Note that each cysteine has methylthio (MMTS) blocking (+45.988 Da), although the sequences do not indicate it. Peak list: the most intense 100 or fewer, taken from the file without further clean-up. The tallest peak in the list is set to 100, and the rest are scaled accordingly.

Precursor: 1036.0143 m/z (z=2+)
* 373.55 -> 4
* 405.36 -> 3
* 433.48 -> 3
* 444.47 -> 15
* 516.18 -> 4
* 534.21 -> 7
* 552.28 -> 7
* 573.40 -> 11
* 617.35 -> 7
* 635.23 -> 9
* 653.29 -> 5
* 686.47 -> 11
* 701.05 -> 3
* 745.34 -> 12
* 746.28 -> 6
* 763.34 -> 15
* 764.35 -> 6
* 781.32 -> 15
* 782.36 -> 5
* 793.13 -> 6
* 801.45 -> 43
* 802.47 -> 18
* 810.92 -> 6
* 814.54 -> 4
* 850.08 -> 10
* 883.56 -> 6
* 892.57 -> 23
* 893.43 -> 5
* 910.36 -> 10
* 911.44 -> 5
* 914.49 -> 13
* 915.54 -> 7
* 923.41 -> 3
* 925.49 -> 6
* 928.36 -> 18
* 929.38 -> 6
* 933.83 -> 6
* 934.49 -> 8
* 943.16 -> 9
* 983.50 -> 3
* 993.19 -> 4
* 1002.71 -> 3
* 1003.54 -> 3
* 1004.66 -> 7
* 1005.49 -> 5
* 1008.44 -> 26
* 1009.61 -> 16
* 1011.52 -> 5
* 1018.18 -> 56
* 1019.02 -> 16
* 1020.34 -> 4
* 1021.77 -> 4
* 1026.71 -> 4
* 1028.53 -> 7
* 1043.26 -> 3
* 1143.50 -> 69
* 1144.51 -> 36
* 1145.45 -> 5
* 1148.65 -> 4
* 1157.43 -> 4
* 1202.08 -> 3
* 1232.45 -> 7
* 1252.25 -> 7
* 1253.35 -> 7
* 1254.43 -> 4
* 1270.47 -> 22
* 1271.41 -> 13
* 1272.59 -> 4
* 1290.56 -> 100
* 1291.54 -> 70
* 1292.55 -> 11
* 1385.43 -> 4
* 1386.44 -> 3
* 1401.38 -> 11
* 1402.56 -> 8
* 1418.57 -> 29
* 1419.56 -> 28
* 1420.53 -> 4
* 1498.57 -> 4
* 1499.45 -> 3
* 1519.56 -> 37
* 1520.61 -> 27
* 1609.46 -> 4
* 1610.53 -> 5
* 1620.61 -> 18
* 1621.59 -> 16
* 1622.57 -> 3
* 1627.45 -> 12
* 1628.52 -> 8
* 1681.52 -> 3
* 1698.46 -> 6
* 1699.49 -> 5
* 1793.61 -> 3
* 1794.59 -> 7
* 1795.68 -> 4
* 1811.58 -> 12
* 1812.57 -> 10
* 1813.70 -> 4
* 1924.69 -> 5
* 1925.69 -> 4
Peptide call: ADTYTTQFDNIDLEAILK
ID confidence: secure, 99%
Formula: C92H143N21O33; Matched intensity: 71%; Bond coverage: 16 of 17; Stretches of unproven order: A1-D2
Assignments:
y11	1290.56
y11 iso1	1291.54
y10	1143.50
y7	801.45
y13	1519.56
y10 iso1	1144.51
y12	1418.57
y12 iso1	1419.56
y13 iso1	1520.61
y15++	892.57
b11	1270.47
y14	1620.61
b8	928.36
y7 iso1	802.47
y14 iso1	1621.59
b7	781.32
b7-H2O	763.34
y4	444.47
y8	914.49
b11 iso1	1271.41
b16	1811.58
b14	1627.45
y6	686.47
y5	573.40
b8-H2O	910.36
b16 iso1	1812.57
y16++	943.16
b6-H2O	635.23
b14 iso1	1628.52
b5-H2O	534.21
y8 iso1	915.54
b16-NH3	1794.59
b5	552.28
y9	1028.53
y14++	810.92
b8 iso1	929.38
b15	1698.46
b6	653.29
b17	1924.69
b15 iso1	1699.49
y9-NH3	1011.52
b7 iso1	782.36
b14-NH3	1610.53
b17 iso1	1925.69
b13	1498.57
b16-NH3 iso1	1795.68
b10	1157.43
b12	1385.43
b14-H2O	1609.46
b9	1043.26
b15-NH3	1681.52
b16-H2O	1793.61
b12 iso1	1386.44
b13 iso1	1499.45

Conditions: The sample analysed here came from Bemisia tabaci. Protease used: trypsin. Tandem mass spectra were obtained on LTQ Orbitrap Velos. Fragment tolerance: 0.5 m/z.